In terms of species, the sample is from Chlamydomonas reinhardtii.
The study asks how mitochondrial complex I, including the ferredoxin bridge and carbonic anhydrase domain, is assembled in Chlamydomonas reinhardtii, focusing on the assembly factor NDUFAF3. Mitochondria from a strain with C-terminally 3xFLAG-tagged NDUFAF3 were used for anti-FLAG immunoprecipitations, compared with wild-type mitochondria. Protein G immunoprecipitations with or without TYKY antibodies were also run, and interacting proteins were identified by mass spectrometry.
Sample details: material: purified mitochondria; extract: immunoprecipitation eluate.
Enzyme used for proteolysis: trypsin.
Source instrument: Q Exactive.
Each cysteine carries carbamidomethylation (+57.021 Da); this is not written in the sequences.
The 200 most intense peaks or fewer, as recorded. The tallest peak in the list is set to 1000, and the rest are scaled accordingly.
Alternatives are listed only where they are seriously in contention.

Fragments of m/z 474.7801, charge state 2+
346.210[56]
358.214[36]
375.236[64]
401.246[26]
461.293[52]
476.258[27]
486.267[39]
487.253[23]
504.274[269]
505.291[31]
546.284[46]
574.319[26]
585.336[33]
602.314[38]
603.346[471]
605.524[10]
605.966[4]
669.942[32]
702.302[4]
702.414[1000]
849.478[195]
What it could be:
- VFVVELSR 99%
Formula: C44H73N11O12
Error: +1.7 ppm
Cleavages seen: 5 of 7
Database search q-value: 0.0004
Organism: Chlamydomonas reinhardtii
Neutral mass: 947.546 Da
Stretches of unproven order: L6-R8
Peak labels: [(346.210, "b3"), (375.236, "y3"), (486.267, "y4-H2O"), (487.253, "y4-NH3"), (504.274, "y4"), (574.319, "b5"), (585.336, "y5-H2O"), (603.346, "y5"), (702.414, "y6"), (849.478, "y7")]